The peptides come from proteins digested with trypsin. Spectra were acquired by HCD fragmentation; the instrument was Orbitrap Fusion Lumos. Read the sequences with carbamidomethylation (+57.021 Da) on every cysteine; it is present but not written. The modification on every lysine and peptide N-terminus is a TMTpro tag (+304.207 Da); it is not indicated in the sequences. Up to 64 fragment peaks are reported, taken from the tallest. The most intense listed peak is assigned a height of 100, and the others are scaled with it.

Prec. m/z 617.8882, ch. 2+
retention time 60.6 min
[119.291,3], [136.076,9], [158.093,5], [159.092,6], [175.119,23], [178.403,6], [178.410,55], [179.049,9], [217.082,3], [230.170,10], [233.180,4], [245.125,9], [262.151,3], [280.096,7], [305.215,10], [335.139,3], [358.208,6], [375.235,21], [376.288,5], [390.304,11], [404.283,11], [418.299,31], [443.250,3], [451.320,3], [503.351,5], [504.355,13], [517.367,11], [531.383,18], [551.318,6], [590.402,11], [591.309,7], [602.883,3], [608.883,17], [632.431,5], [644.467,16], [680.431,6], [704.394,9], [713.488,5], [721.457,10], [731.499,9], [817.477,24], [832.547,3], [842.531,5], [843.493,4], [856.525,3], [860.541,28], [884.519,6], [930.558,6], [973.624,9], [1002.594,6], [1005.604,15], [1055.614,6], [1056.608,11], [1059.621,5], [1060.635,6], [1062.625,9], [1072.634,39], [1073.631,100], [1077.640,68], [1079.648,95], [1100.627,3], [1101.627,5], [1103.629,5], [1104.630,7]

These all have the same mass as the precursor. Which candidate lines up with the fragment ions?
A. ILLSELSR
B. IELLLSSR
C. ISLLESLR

The answer is A, ILLSELSR.

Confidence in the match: 99%
Assigned peaks:
ion	m/z
y1-NH3+	158.093
y1+	175.119
y2-NH3+	245.125
y2+	262.151
whole tag	305.215
y3-NH3+	358.208
y3+	375.235
a1+	390.304
b1+	418.299
int. LLSE	443.250
b2+	531.383
y5+	591.309
parent-H2O++	608.883
b3+	644.467
y6+	704.394
b4-H2O+	713.488
b4+	731.499
y7+	817.477
a5+	832.547
b5-H2O+	842.531
b5+	860.541
b6+	973.624